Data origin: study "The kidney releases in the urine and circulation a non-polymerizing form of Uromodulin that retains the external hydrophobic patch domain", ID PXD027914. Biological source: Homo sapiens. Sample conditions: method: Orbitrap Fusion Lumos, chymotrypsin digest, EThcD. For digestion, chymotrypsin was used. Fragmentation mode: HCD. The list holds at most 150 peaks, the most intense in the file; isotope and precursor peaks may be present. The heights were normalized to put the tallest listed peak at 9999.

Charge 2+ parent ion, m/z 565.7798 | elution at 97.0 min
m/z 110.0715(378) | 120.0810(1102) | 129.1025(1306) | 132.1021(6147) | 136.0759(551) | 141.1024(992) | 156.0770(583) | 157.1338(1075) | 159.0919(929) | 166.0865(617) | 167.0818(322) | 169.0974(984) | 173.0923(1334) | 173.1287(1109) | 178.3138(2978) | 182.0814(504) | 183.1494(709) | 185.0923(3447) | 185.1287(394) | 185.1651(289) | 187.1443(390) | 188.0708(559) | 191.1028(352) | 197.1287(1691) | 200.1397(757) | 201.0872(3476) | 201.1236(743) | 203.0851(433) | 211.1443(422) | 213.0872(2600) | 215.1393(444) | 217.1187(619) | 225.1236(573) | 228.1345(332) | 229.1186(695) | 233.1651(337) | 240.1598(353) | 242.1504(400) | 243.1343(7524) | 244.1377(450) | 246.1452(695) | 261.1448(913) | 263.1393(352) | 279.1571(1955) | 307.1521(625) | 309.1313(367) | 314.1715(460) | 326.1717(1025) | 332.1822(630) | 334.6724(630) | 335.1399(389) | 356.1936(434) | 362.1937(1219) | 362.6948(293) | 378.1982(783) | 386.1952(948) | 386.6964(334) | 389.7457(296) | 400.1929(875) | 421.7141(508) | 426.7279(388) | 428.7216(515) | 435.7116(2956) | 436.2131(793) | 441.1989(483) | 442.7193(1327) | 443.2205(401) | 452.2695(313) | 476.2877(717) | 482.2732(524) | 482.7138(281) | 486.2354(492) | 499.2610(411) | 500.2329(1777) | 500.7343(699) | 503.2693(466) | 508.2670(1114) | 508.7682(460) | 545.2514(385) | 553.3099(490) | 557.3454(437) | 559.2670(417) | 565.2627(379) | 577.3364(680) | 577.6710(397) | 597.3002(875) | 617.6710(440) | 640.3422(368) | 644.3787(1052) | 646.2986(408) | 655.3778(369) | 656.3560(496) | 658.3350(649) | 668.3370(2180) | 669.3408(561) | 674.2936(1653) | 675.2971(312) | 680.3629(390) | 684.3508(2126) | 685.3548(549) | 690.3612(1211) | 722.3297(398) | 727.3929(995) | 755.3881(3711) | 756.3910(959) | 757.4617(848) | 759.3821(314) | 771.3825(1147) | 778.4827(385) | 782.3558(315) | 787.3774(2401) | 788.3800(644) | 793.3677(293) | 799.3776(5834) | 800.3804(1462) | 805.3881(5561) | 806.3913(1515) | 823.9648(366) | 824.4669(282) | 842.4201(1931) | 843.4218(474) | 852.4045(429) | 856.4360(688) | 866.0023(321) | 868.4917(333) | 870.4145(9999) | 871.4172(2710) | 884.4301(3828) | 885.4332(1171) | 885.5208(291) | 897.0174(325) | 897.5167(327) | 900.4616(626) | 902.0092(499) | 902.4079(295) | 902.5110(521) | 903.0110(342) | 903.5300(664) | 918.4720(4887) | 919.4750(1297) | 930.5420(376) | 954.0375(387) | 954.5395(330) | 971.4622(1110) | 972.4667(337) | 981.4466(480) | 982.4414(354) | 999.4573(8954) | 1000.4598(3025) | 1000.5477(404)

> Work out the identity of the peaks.
132.1021 (y_1 +L); 261.1448 (y_2 +E); 332.1822 (y_3 +A); 690.3612 (y_6 +RAM); 805.3881 (y_7 +D); 918.4720 (y_8 +L); 508.2670 (y_9^2 +P); 213.0872 (b_2 +DP); 326.1717 (b_3 +L); 441.1989 (b_4 +D); 597.3002 (b_5 +R); 668.3370 (b_6 +A); 334.6724 (b_6^2); 799.3776 (b_7 +M); 400.1929 (b_7^2); 870.4145 (b_8 +A); 435.7116 (b_8^2); 999.4573 (b_9 +E); 500.2329 (b_9^2); 243.1343 (y_2-H2O); 314.1715 (y_3-H2O); 787.3774 (y_7-H2O); 900.4616 (y_8-H2O); 499.2610 (y_9-H2O^2); 782.3558 (b_7-NH3); 852.4045 (b_8-H2O); 981.4466 (b_9-H2O); 185.0923 (a_2); 640.3422 (a_6); 771.3825 (a_7); 842.4201 (a_8); 971.4622 (a_9); 173.0923 (int. AE-CO); 183.1494 (int. PL-CO); 201.0872 (int. AE); 201.1236 (int. LD-CO); 203.0851 (int. AM); 211.1443 (int. PL); 229.1186 (int. LD); 482.2732 (int. PLDR); 553.3099 (int. PLDRA); 684.3508 (int. PLDRAM); 244.1377 (y_2-H2O M+1); 436.2131 (b_8^2 M+1); 500.7343 (b_9^2 M+1); 508.7682 (y_9^2 M+1); 669.3408 (b_6 M+1); 685.3548 (int. PLDRAM M+1); 788.3800 (y_7-H2O M+1); 800.3804 (b_7 M+1); 806.3913 (y_7 M+1); 843.4218 (a_8 M+1); 871.4172 (b_8 M+1); 919.4750 (y_8 M+1); 972.4667 (a_9 M+1); 982.4414 (b_9-H2O M+1); 1000.4598 (b_9 M+1)

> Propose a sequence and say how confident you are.
DPLDRAMAEL
Reliability: 99%